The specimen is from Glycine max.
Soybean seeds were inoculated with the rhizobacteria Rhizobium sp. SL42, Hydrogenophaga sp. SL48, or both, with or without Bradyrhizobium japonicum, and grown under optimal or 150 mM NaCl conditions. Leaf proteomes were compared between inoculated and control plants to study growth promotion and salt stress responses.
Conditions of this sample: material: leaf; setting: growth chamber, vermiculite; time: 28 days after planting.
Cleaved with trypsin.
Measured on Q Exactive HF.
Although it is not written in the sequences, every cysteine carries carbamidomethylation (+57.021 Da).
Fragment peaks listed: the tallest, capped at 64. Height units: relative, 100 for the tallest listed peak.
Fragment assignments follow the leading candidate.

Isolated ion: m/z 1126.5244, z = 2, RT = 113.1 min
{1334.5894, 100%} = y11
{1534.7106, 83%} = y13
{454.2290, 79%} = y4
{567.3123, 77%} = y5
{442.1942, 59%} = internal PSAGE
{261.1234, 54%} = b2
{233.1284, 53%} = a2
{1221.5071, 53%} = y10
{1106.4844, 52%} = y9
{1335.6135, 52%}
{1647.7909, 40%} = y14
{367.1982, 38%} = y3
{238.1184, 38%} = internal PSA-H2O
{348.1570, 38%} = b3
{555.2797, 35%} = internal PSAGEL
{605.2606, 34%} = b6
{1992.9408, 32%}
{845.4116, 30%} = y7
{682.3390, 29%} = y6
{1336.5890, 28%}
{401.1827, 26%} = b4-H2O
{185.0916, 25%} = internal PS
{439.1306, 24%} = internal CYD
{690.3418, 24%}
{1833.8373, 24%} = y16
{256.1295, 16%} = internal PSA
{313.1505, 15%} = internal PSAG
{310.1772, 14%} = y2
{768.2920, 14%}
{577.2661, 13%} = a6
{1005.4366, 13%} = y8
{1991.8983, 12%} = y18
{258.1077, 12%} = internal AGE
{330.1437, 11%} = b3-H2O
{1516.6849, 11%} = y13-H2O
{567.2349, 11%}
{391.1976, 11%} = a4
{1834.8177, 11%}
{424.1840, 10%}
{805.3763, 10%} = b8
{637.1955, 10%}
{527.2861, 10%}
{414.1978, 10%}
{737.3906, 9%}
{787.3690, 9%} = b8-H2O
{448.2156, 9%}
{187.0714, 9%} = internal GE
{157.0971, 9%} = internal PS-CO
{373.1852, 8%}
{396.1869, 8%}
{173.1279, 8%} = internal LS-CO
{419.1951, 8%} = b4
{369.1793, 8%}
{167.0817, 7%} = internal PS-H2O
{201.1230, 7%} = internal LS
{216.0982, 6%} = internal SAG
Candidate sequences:
- YPSAGELSILDTCYDLSGYK (confident, 99%)
Formula: C100H150N22O35S
Calculated monoisotopic mass: 2251.0355 Da
Bonds covered: 16 of 19
Protein: Peptidase A1 domain-containing protein (LOC100791245, K7MQS3)
Organism: Glycine max
Measured neutral mass: 2251.034 Da